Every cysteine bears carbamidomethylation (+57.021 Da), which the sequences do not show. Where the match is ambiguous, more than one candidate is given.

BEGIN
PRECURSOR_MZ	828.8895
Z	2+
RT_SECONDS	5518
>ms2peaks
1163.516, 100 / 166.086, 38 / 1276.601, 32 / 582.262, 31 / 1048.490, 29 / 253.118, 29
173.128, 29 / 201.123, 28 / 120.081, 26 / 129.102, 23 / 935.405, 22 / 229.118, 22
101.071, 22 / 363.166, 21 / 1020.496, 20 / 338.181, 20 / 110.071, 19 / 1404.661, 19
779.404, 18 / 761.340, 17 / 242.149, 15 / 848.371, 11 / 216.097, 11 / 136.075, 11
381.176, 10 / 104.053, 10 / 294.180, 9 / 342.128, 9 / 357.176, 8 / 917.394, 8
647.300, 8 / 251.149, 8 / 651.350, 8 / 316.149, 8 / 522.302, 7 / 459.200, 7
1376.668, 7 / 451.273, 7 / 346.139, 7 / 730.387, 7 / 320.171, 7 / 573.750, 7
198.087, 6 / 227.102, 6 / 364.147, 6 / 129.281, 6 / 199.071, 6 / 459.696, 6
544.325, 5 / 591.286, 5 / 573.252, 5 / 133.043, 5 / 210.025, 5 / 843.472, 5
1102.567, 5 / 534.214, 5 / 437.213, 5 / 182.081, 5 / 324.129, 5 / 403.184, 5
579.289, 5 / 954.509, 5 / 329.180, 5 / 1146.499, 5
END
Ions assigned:
* 166.086 = y1 +F
* 253.118 = y2 +S
* 381.176 = y3 +Q
* 534.214 = b4
* 647.300 = b5 +L
* 761.340 = b6 +N
* 848.371 = b7 +S
* 935.405 = b8 +S
* 1048.490 = b9 +I
* 1163.516 = b10 +D
* 582.262 = b10++
* 1276.601 = b11 +L
* 1404.661 = b12 +Q
* 363.166 = y3-H2O
* 364.147 = y3-NH3
* 1376.668 = y12-H2O
* 917.394 = b8-H2O
* 459.200 = b8-H2O++
* 459.696 = b8-NH3++
* 1146.499 = b10-NH3
* 573.252 = b10-H2O++
* 573.750 = b10-NH3++
* 1020.496 = a9
* 173.128 = SI-CO internal
* 198.087 = QS-H2O internal
* 201.123 = SI internal
* 216.097 = QS internal
* 229.118 = DL internal
* 242.149 = LQ internal
* 316.149 = SID internal
* 329.180 = LQS internal
* 357.176 = DLQ internal
* 403.184 = SSID internal
* 101.071 = imm Q
* 104.053 = imm M
* 120.081 = imm F
Assignment: MMRDLNSSIDLQSF
Estimated probability: 0.99
Lower-ranked matches: -
PTMs: none
Chemical formula: C69H113N19O24S2
Theoretical neutral mass: 1655.7647 Da
Mass error: -0.2 ppm
Intensity explained: 73%
Observed mass: 1655.764 Da

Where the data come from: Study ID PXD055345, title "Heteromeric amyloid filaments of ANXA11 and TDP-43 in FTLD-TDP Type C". Derived from Homo sapiens. Sample conditions: material: prefrontal cortex, sarkosyl-insoluble filament extract; clinical group: FTLD-TDP type C; extract: sarkosyl-insoluble, chymotrypsin digest; fraction: 4. For digestion, chymotrypsin was used. Fragmentation: HCD; instrument: Q Exactive Plus.